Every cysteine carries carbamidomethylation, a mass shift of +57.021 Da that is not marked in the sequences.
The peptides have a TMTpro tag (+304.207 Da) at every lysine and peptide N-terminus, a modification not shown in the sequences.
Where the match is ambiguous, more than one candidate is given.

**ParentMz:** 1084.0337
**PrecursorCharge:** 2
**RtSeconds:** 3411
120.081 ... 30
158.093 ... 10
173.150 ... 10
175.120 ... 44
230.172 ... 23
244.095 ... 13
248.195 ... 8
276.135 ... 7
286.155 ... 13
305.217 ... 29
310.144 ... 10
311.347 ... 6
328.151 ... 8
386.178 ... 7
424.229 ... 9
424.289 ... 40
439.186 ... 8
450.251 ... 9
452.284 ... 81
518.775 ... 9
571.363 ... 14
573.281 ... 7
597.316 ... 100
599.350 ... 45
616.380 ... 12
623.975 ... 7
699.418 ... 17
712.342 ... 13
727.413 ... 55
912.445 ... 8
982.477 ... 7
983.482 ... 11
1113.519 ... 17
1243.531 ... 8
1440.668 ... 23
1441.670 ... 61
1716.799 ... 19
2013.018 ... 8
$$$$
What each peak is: 175.12: y1 +R, 450.25: y3 +FQ, 597.32: y4 +F, 712.34: y5 +D, 982.48: y8 +AAQ, 1113.52: y9 +M, 1440.67: y12 +PTE, 452.28: b1 +F, 599.35: b2 +F, 727.41: b3 +Q, 158.09: y1-NH3, 286.16: y2-NH3, 424.29: a1, 571.36: a2, 699.42: a3, 244.10: QD internal, 276.14: FQ internal, 328.15: PTE internal, 120.08: imm. F, 305.22: intact tag
Proposed sequence: FFQPTEMAAQDFFQR (0.99)
Chemical formula: C94[13C]7H144N22[15N]2O27S | Calculated monoisotopic mass: 2166.0529 Da | Precursor mass error: -0.0 ppm | Share of listed intensity explained: 71% | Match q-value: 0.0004 | Protein match: AP-2 complex subunit alpha-1 (Ap2a1, P17426) | Observed mass: 2166.053 Da

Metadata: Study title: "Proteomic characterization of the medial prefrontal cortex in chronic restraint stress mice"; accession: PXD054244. The material is from Mus musculus. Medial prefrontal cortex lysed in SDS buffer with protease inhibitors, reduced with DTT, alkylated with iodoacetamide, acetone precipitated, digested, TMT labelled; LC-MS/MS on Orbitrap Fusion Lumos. The sample: material: medial prefrontal cortex. Protein digestion was performed with trypsin. Instrument for these spectra: Orbitrap Fusion Lumos.